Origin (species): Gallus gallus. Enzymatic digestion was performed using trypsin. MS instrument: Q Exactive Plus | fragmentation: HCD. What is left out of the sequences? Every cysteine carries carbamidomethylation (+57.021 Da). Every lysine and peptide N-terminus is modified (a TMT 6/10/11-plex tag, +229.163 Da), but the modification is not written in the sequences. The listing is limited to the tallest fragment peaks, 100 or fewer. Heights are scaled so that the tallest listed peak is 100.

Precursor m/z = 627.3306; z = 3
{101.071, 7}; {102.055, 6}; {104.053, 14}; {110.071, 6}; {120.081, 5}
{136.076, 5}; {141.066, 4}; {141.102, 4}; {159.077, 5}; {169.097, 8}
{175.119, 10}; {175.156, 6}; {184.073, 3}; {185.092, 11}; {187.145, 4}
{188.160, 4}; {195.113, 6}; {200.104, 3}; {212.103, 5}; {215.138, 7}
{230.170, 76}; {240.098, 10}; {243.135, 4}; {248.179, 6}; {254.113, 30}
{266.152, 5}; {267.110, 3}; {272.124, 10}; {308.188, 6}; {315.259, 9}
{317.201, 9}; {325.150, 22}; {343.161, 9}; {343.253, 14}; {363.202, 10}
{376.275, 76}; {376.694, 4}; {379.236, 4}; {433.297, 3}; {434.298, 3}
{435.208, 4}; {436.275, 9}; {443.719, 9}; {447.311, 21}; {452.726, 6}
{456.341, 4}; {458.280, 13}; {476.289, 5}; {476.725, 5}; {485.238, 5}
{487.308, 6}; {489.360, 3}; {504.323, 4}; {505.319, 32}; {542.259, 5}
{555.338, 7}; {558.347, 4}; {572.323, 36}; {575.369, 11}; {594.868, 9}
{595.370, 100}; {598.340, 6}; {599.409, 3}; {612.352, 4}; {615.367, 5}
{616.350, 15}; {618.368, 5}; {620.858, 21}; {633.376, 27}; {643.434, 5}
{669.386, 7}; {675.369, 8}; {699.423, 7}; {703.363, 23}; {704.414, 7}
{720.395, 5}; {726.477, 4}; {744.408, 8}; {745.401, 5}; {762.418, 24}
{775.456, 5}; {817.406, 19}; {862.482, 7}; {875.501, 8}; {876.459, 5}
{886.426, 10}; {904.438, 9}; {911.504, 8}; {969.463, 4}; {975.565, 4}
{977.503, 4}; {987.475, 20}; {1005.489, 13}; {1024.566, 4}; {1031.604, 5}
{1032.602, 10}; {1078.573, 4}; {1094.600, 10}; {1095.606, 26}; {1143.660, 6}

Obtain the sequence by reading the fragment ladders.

The precursor ion at m/z 627.3306 carries charge 3+, so its neutral mass is 1878.970 Da.

y series, C-terminal residue first, counted from water plus a proton (19.018):
y1 376.275: +357.257 = K(+229.16)
y2 505.319: +129.044 = E
y3 633.376: +128.057 = Q
y4 762.418: +129.042 = E
y5 875.501: +113.083 = L/I
From the end of the y ladder to the whole peptide (MH+): 1004.48 = an unread stretch

b series, read from the N-terminus, starting from a proton (1.007):
b1 343.253: +342.246 = L/I with the terminal +229.16
b2 458.280: +115.027 = D
b3 572.323: +114.043 = N
b4 703.363: +131.040 = M
b5 817.406: +114.043 = N
b6 904.438: +87.032 = S
b7 1005.489: +101.051 = T

Spectrum assigned to IDNMNSTLEQEK (calc. 1878.976 Da). These steps cannot tell L from I.

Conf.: 0.99
Assignments: 101.071 (imm(Q)), 102.055 (imm(E)), 104.053 (imm(M)), 230.170 (intact tag), 308.188 (y3-18^2+), 315.259 (a1), 343.253 (b1), 376.275 (y1), 458.280 (b2), 487.308 (y2-18), 505.319 (y2), 572.323 (b3), 615.367 (y3-18), 616.350 (y3-17), 633.376 (y3), 675.369 (a4), 703.363 (b4), 744.408 (y4-18), 762.418 (y4), 817.406 (b5), 875.501 (y5), 886.426 (b6-18), 904.438 (b6), 987.475 (b7-18), 1005.489 (b7)